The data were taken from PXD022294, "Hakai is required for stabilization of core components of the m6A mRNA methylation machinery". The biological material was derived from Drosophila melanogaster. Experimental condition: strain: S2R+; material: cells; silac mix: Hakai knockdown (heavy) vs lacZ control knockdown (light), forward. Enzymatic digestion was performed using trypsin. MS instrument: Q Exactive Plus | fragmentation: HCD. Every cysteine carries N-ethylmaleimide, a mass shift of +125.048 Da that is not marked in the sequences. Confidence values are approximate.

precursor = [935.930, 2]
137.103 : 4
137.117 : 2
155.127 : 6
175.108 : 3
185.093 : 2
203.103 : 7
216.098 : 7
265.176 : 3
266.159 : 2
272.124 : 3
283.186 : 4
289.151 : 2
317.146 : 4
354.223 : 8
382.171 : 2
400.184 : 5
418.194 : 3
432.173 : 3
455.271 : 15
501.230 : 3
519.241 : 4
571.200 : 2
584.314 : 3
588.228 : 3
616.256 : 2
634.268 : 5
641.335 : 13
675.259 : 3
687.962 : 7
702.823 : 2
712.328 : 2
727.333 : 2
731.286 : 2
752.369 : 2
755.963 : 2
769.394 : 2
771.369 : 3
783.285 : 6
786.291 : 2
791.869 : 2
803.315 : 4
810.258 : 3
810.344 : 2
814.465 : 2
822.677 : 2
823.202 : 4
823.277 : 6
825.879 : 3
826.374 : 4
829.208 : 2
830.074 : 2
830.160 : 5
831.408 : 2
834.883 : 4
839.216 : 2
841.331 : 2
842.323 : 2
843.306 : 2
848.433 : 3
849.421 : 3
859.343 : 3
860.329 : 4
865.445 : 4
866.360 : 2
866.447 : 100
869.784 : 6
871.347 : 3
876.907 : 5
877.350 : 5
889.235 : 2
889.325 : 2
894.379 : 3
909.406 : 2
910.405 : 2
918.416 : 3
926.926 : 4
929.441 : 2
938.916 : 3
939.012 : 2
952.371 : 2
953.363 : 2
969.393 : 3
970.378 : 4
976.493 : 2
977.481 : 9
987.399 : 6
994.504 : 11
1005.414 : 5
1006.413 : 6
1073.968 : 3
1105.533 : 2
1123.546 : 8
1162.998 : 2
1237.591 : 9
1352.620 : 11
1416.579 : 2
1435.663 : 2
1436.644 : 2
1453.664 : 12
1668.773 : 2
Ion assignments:
y1-H2O: 137.12
y1: 155.13
a2: 175.11
b2-H2O: 185.09
b2: 203.10
int. SQ: 216.10
y2-H2O: 265.18
y2-NH3: 266.16
b3-H2O: 272.12
y2: 283.19
int. TSQ: 317.15
y3: 354.22
b4-H2O: 400.18
b4: 418.19
int. SQTD: 432.17
y4: 455.27
b5-H2O: 501.23
b5: 519.24
y5: 584.31
b6-H2O: 616.26
b6: 634.27
y6: 641.34
y13^2+: 727.33
b7-NH3: 731.29
y7-NH3: 752.37
y7: 769.39
y15-H2O^2+: 825.88
y15-NH3^2+: 826.37
y15^2+: 834.88
y8-H2O: 848.43
y8-NH3: 849.42
b8-H2O: 859.34
b8-NH3: 860.33
y8: 866.45
b8: 877.35
precursor-H2O^2+: 926.93
y9-H2O: 976.49
y9-NH3: 977.48
b9-H2O: 987.40
y9: 994.50
b9: 1005.41
b9 M+1: 1006.41
y10-H2O: 1105.53
y10: 1123.55
y11: 1237.59
y12: 1352.62
b13: 1416.58
y13-H2O: 1435.66
y13-NH3: 1436.64
y13: 1453.66
Possible sequences:
1) TTSQTDNEQPQGETAQK(+8.01) (very high, 99%)
PTMs: a heavy SILAC label on K17 | Elemental formula: C67[13C]6H119N21[15N]2O34 | Calculated mass: 1869.8432 Da | Matched intensity: 70% | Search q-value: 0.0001 | Protein: LD30155p (lost, Q9VN21) | Protein positions: 312-328 | Species: Drosophila melanogaster | Precursor neutral mass: 1869.845 Da